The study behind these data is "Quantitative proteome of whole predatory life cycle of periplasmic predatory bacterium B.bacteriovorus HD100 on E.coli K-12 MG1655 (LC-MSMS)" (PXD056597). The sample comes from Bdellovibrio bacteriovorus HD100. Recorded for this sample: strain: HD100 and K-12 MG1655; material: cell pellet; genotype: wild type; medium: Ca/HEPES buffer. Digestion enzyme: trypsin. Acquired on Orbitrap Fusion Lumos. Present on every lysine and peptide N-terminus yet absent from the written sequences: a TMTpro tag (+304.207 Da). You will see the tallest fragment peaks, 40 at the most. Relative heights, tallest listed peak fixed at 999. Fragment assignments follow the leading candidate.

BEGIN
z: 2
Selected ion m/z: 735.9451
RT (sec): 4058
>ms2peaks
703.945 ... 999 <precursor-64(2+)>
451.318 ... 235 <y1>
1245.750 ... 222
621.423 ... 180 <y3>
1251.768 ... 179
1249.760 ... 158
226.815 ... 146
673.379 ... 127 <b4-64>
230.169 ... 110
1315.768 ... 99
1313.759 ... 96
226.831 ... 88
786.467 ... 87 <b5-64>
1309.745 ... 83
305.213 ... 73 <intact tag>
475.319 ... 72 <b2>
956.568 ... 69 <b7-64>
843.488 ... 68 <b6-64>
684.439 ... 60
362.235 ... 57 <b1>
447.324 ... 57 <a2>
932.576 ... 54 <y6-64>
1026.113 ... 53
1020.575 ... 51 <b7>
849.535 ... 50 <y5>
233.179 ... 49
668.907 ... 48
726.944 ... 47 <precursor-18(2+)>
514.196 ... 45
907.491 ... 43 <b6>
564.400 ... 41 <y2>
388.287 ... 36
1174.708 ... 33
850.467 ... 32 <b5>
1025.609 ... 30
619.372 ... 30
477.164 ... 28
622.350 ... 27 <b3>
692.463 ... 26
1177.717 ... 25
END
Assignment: GLM(+15.99)DIGIK (confident, 99%)
Chemical formula: C53[13C]14H117N11[15N]4O18S; Calculated mass: 1469.8773 Da; Intensity explained: 59%; Bond coverage: 6 of 7; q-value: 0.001; Organism: Bdellovibrio bacteriovorus; Residues whose order the peaks leave open: D4-I5